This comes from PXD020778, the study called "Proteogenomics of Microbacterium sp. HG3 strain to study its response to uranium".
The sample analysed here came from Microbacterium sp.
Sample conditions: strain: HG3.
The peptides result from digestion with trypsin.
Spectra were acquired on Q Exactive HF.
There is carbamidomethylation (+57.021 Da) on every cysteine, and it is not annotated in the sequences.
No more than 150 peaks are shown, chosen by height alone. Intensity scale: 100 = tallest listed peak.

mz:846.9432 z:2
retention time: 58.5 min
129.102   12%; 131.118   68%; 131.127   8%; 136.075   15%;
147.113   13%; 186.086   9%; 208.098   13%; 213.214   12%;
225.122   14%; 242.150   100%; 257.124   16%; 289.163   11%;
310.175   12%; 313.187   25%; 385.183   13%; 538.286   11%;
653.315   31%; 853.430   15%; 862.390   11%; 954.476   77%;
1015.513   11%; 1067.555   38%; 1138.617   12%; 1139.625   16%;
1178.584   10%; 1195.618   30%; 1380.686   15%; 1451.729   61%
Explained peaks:
147.113  y1
310.175  y2
538.286  y4
653.315  y5
853.430  y7
954.476  y8
1067.555  y9
1195.618  y10
1380.686  y12
1451.729  y13
242.150  b2
313.187  b3
129.102  y1-H2O
1178.584  y10-NH3
225.122  b2-NH3
186.086  internal GQ
257.124  internal QQ
385.183  internal QAGQ
136.075  Imm-Y
Leading candidate: IQAGQQITTVDDLYK
Certainty: 0.99
Elemental formula: C74H121N19O26; Explained intensity: 76%; Backbone bonds with an ion: 10 of 14; Observed mass: 1691.872 Da; Residues the ladder does not order: I1-Q2, G4-Q5, T9-V10, D12-L13